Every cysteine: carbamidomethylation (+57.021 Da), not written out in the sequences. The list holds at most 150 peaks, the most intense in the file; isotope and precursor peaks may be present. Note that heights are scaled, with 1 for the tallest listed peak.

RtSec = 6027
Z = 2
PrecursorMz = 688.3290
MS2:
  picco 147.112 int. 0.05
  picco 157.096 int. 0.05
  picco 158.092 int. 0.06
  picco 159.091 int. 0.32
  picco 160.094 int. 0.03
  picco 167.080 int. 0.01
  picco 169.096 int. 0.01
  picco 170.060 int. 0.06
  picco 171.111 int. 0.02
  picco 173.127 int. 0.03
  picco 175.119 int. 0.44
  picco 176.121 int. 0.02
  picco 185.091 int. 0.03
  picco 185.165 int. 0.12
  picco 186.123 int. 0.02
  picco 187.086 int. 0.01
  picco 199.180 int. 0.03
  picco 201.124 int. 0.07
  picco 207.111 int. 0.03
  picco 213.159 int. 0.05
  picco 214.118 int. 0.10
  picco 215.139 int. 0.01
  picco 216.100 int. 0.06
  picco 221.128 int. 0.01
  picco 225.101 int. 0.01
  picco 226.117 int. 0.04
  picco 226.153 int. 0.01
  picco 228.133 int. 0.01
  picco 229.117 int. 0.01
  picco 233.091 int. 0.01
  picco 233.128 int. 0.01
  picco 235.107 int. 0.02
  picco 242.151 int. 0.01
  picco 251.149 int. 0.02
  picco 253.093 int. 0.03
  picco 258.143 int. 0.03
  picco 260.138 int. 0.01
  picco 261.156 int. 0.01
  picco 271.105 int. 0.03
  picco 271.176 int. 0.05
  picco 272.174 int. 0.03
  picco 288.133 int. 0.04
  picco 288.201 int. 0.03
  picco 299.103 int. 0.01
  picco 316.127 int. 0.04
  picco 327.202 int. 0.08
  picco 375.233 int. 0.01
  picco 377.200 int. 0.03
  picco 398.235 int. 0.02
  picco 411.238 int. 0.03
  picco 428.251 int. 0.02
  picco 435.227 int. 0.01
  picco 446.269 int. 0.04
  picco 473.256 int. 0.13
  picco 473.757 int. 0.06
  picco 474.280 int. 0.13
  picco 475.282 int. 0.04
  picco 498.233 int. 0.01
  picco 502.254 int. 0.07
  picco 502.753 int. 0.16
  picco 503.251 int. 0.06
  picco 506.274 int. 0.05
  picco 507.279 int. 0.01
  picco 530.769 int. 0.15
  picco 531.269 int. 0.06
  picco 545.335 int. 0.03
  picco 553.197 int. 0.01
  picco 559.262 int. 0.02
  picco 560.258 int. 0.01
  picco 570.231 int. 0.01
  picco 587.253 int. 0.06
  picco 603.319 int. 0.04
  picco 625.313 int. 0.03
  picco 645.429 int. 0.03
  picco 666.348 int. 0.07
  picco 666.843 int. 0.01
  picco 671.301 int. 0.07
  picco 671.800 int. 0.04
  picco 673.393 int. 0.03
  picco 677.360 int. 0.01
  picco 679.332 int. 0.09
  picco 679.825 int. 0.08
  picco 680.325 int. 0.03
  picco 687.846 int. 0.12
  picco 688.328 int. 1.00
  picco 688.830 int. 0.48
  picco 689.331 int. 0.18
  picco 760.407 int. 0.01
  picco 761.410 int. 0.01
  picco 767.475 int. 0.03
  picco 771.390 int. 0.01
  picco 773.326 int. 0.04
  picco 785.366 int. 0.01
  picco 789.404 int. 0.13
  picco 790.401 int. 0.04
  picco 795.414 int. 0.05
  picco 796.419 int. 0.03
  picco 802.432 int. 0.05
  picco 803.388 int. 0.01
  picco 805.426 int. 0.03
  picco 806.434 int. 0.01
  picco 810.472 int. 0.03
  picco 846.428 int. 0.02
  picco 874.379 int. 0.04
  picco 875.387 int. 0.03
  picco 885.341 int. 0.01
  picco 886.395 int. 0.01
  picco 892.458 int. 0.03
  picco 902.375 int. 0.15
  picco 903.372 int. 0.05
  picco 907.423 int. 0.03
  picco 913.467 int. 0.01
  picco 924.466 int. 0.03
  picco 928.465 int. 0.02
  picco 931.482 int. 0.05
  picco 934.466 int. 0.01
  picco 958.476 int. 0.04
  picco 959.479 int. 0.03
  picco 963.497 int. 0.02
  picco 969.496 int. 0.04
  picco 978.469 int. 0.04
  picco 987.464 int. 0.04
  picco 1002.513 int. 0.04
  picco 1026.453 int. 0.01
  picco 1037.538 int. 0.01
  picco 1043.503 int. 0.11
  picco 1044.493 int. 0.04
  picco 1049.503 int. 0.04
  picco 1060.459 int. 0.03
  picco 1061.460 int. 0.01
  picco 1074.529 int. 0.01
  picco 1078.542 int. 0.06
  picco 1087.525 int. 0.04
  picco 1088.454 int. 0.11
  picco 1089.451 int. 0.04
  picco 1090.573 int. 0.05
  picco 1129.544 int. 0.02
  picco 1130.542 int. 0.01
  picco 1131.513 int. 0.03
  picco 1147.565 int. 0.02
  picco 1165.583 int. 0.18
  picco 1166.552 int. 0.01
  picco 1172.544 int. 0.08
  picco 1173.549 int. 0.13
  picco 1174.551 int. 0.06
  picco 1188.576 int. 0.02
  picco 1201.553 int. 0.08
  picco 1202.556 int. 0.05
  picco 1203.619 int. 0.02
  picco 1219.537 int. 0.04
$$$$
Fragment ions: 175.119 = y1 +R, 288.201 = y2 +L, 474.280 = y3 +W, 603.319 = y4 +E, 789.404 = y5 +W, 473.256 = y6++ +R, 530.769 = y7++ +D, 316.127 = b2 +WE, 587.253 = b4 +DR, 773.326 = b5 +W, 902.375 = b6 +E, 1088.454 = b7 +W, 1201.553 = b8 +L, 158.092 = y1-NH3, 271.176 = y2-NH3, 771.390 = y5-H2O, 928.465 = y6-NH3, 1043.503 = y7-NH3, 1172.544 = y8-NH3, 570.231 = b4-NH3, 885.341 = b6-NH3, 288.133 = a2, 559.262 = a4, 874.379 = a6, 1060.459 = a7, 1173.549 = a8, 679.332 = prec-H2O++, 679.825 = prec-NH3++, 688.328 = prec++, 159.091 = imm. W, 160.094 = imm. W M+1, 176.121 = y1 M+1, 473.757 = y6++ M+1, 475.282 = y3 M+1, 531.269 = y7++ M+1, 680.325 = prec-NH3++ M+1, 688.830 = prec++ M+1, 689.331 = prec++ M+2, 790.401 = y5 M+1, 875.387 = a6 M+1, 903.372 = b6 M+1, 1061.460 = a7 M+1, 1089.451 = b7 M+1, 1174.551 = a8 M+1, 1202.556 = b8 M+1
Interpretation: WEDRWEWLR
Match probability: 99%
PTMs: none; Theoretical neutral mass: 1374.6469 Da; Precursor error: -2.5 ppm; Bonds covered: 7 of 8; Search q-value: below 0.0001; From protein: Spectrin beta chain, non-erythrocytic 1 (SPTBN1, Q01082); Position in protein: 2006-2014; Organism: Homo sapiens

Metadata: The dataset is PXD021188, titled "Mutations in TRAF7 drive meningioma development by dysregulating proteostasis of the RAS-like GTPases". The biological material was derived from Homo sapiens. Recorded for this sample: material: primary meningeal cells; extract: tryptic digest, total proteome. Protein digestion was performed with trypsin. Tandem mass spectra were obtained on Q Exactive HF.